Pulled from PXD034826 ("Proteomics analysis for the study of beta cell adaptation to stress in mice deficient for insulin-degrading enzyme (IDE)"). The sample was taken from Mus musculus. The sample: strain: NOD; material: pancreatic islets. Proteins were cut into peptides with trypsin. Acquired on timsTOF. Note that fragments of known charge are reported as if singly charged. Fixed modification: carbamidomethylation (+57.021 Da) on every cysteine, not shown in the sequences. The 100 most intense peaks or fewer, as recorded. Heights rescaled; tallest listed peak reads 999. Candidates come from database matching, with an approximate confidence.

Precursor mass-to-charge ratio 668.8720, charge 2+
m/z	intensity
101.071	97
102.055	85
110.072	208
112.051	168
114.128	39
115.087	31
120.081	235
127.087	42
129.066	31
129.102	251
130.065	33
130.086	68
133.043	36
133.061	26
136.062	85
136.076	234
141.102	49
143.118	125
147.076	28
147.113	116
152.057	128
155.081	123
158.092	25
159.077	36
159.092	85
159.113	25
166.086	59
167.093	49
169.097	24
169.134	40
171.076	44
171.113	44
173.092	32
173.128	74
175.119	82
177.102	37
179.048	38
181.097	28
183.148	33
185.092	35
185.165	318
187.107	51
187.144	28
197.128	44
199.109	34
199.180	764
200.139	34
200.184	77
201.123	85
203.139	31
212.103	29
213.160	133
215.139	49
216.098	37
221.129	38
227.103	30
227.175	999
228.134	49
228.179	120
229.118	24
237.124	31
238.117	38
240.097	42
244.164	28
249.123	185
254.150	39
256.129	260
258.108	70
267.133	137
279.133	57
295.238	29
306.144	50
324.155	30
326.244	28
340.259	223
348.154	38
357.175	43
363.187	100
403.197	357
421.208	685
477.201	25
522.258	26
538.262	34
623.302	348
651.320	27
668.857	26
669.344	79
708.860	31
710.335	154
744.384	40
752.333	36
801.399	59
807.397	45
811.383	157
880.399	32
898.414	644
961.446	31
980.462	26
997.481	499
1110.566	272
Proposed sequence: LLIVSTSPYSEK
Assignment confidence: 99%
Modified residues: none
Calculated monoisotopic mass: 1335.7286 Da
Error: +0.6 ppm
Share of listed intensity explained: 53%
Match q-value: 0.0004
Source protein: RuvB-like 2 (Ruvbl2, Q9WTM5)
Taxon: Mus musculus
Order not fixed by the main ion series: P8-Y9, S10-E11
Peaks accounted for:
227.175,b2+
199.180,a2+
898.414,y8+
997.481,y9+
623.302,y5+
185.165,internal IV-CO
1110.566,y10+
129.102,y1-H2O+
136.076,imm. Y
340.259,b3+
811.383,y7+
710.335,y6+
213.160,internal IV
228.179,b2+ M+1
147.113,y1+
363.187,y3+
102.055,imm. E
200.184,a2+ M+1
130.086,y1-NH3+
187.107,internal VS
348.154,internal SPY
185.092,internal SP
880.399,y8-H2O+
326.244,internal LIV
980.462,y9-NH3+
159.113,internal VS-CO
477.201,internal PYSE
169.097,internal VS-H2O